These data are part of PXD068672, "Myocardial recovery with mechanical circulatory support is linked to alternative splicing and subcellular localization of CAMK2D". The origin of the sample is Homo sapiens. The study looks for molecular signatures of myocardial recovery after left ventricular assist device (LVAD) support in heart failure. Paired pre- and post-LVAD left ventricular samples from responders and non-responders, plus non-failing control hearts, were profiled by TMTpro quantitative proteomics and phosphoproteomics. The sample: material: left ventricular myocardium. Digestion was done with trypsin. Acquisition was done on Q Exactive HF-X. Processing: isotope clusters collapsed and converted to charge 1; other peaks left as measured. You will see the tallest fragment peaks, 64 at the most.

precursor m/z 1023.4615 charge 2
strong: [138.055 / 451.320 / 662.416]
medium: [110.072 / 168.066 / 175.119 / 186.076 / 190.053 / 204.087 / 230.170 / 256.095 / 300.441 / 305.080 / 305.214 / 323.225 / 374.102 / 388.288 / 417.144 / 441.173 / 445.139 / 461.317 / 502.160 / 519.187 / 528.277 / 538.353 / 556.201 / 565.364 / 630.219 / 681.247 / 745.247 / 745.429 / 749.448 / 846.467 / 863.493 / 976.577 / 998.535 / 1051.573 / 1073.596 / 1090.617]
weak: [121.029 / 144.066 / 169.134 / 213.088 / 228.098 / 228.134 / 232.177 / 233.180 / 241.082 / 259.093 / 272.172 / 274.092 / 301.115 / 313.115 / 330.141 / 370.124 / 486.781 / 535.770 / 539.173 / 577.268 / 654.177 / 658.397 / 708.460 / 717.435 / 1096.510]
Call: [+42.0106]-M[+15.9949]DS[+79.9663]AGQDINLNSPNK[+304.2071] (secure, 99%)
Backbone bonds with an ion: 9 of 14
From protein: Tumor protein D54 (TPD52L2, O43399)
Species: Homo sapiens
Observed mass: 2044.908 Da
Residues the ladder does not order: S3-I8
Ion assignments: 662.416 [y3]; 451.320 [y1]; 749.448 [y4]; 445.139 [b4-H3PO4]; 190.053 [b1]; 863.493 [y5]; 745.247 [b7-H3PO4]; 374.102 [b3-H3PO4]; 305.214 [cleaved tag]; 1090.617 [y7]; 502.160 [b5-H3PO4]; 846.467 [y5-NH3]; 565.364 [y2]; 976.577 [y6]; 630.219 [b6-H3PO4]; 305.080 [b2]; 1073.596 [y7-NH3]; 241.082 [b2-CH4SO]; 301.115 [int(GQD)]; 228.134 [int(IN)]